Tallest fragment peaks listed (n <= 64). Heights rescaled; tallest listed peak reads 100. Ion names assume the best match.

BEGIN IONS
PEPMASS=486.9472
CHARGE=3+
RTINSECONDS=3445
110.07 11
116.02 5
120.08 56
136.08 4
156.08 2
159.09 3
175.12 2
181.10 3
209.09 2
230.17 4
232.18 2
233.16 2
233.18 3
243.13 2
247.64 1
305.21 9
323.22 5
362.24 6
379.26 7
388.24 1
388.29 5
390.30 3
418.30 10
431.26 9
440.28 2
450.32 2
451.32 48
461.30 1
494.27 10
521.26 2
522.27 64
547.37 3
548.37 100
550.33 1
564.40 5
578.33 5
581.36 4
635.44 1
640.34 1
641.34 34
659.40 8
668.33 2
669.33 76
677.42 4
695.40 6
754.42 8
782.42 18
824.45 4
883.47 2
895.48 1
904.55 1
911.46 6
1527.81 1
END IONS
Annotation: {"y1+": 451.32, "y2+": 548.37, "y3+": 677.42, "b1+": 362.24, "b2+": 522.27, "b3+": 669.33, "b4+": 782.42, "b5+": 911.46, "y3-H2O+": 659.40, "a2+": 494.27, "a3+": 641.34, "a4+": 754.42, "a5+": 883.47, "internal LE": 243.13, "Imm-F": 120.08, "whole tag": 305.21}
First choice: (tmtpro)-GC(cam)FLEPK(tmtpro)
Posterior probability: 99%
Alternatives: none found
Modifications: a TMTpro tag on the N-terminus, carbamidomethylation on C2 and a TMTpro tag on K7 | Chemical formula: C54[13C]14H109N11[15N]4O17S | Explained intensity: 78% | Backbone bonds with an ion: 6 of 6 | Protein match: Glycerophosphocholine phosphodiesterase GPCPD1 (Gpcpd1, Q80VJ4) | Organism: Rattus norvegicus | Observed mass: 1457.820 Da | Stretches of unproven order: none

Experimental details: Taxonomy: Rattus norvegicus. Recorded for this sample: material: hippocampus; time: aged (70 weeks old at start); tmt mix: ethanol gavage and water gavage rats; fraction: 8. Enzyme: trypsin. The instrument used was Q Exactive HF.